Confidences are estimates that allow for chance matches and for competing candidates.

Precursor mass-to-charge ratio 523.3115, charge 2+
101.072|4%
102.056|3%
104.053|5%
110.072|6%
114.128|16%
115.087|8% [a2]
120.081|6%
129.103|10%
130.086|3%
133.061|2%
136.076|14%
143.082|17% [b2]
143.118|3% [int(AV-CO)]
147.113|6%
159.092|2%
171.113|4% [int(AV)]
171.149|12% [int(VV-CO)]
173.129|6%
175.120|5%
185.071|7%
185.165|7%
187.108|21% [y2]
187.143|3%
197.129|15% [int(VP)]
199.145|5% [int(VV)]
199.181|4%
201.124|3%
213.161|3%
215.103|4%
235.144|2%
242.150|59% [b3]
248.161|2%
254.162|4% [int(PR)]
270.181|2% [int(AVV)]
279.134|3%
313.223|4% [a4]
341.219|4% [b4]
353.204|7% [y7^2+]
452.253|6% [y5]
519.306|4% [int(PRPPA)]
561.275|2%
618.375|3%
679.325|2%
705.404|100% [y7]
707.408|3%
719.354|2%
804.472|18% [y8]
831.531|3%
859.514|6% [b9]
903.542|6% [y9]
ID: AAVVPRPPAPA
How sure: confident, 99%
Modified residues: none; Chemical formula: C48H80N14O12; Precursor error: +0.4 ppm; Explained intensity: 68%; Cleavages seen: 5 of 10; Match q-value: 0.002; Organism: Mus musculus; Measured neutral mass: 1044.608 Da; Peptide ends: one end was not made by the enzyme

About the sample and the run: In terms of species, the sample is from Mus musculus. Experimental condition: material: brain. Digestion enzyme: trypsin. Source instrument: Q Exactive.